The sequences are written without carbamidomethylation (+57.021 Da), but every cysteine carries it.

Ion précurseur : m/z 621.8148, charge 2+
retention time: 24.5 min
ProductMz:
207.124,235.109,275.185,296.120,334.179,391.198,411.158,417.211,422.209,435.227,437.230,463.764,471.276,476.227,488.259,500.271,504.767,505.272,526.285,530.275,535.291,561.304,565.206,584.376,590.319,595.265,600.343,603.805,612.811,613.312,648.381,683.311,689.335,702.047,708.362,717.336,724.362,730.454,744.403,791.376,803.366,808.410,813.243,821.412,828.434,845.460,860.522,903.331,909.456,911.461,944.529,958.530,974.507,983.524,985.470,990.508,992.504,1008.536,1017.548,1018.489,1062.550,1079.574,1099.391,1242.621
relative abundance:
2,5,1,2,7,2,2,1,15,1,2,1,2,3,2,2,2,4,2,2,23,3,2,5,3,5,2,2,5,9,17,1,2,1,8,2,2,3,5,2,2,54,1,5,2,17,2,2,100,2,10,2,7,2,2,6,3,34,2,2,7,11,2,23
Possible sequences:
1) YAVTCLIM(+15.99)QK [0.99]
Precursor error: +0.2 ppm
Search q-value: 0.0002
Precursor neutral mass: 1241.615 Da
Peak identities: 235.109 b2 | 334.179 b3 | 417.211 b4-H2O | 422.209 y3 | 435.227 b4 | 488.259 internal TCLI | 504.767 y8^2 | 535.291 y4 | 584.376 y5-CH4SO | 595.265 b5 | 612.811 prec-H2O^2 | 613.312 prec-NH3^2 | 648.381 y5 | 791.376 y6-NH3 | 808.410 y6 | 821.412 b7 | 845.460 y7-CH4SO | 909.456 y7 | 944.529 y8-CH4SO | 990.508 y8-H2O | 1008.536 y8 | 1062.550 y9-NH3 | 1079.574 y9 | 1242.621 prec

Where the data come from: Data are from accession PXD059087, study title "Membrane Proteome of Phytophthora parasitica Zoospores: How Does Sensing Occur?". Sampled organism(s): Phytophthora nicotianae. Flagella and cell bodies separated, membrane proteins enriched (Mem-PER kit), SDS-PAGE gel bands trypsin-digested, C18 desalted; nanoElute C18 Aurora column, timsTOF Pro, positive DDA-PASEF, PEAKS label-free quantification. Conditions of this sample: material: zoospore flagella membrane fraction; time: zoospore stage; medium: V8 liquid medium, then 2% water agar for 7 days, zoospores released in water; extract: membrane-enriched (Mem-PER), SDS-PAGE gel band in-gel tryptic digest. Protease for the digest: trypsin. Instrument used: timsTOF Pro.